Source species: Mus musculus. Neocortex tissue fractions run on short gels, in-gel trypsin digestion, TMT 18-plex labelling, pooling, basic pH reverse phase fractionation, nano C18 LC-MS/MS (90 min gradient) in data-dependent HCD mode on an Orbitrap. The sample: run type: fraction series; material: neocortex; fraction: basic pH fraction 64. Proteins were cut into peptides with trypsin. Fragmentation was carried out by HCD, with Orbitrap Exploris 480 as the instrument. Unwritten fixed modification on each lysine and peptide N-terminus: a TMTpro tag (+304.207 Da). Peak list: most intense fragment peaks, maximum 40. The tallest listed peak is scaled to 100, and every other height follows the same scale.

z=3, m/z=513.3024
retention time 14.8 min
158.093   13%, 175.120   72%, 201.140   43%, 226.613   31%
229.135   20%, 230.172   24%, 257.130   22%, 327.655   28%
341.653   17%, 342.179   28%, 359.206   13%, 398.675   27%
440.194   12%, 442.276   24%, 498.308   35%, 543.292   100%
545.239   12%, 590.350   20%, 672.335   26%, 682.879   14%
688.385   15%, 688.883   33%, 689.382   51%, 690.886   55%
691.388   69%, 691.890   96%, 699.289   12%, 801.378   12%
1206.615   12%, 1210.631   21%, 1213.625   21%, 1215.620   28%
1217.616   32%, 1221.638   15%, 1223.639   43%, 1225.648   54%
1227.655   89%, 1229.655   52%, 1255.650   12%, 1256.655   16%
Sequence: KEEPSPSR
Est. probability: 99%
Explained intensity: 24%
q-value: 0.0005
Precursor neutral mass: 1536.885 Da
Peak assignments: [(175.120, "y1"), (359.206, "y3"), (543.292, "y5"), (672.335, "y6"), (801.378, "y7"), (498.308, "b3^2"), (590.350, "b5^2"), (158.093, "y1-17"), (342.179, "y3-17")]